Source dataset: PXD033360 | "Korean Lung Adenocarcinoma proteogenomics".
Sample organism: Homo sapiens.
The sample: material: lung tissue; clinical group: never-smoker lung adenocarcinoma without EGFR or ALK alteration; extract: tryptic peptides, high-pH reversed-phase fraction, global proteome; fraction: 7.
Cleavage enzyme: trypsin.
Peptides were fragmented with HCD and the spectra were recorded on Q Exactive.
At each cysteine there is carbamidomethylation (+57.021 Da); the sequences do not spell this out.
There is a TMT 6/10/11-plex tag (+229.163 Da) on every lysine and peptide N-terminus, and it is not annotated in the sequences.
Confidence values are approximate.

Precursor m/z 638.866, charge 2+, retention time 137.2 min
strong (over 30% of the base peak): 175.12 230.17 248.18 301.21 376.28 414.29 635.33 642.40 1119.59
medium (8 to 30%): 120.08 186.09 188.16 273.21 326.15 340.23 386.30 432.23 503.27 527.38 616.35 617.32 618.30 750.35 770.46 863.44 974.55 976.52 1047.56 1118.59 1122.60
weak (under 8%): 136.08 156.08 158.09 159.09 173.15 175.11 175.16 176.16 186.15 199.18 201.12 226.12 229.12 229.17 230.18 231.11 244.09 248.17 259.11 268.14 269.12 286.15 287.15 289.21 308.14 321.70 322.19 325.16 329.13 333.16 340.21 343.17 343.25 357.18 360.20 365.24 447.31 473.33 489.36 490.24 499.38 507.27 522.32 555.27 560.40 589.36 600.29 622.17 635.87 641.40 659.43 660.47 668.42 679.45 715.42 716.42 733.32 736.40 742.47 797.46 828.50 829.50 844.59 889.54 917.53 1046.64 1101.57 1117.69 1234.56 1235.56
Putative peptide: AIIDQFGQR
P(correct): 99%
Close rivals: nothing close
Modifications: only the fixed ones | Monoisotopic mass: 1275.7138 Da | Explained intensity: 57% | Backbone bonds with an ion: 8 of 8 | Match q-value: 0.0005 | Protein: Rab proteins geranylgeranyltransferase component A 1 (CHM, P24386) | Protein positions: 418-426 | Species: Homo sapiens | Observed mass: 1275.717 Da
Peak labels:
  175.12 y1 +R
  360.20 y3 +GQ
  507.27 y4 +F
  635.33 y5 +Q
  750.35 y6 +D
  863.44 y7 +I
  976.52 y8 +I
  301.21 b1 +A
  414.29 b2 +I
  527.38 b3 +I
  642.40 b4 +D
  770.46 b5 +Q
  917.53 b6 +F
  974.55 b7 +G
  158.09 y1-NH3
  286.15 y2-NH3
  343.17 y3-NH3
  490.24 y4-NH3
  618.30 y5-NH3
  733.32 y6-NH3
  273.21 a1
  386.30 a2
  499.38 a3
  742.47 a5
  889.54 a6
  186.09 internal GQ
  201.12 internal ID-CO
  229.12 internal ID
  244.09 internal DQ
  333.16 internal QFG
  357.18 internal IDQ
  120.08 Imm-F
  230.17 tag ion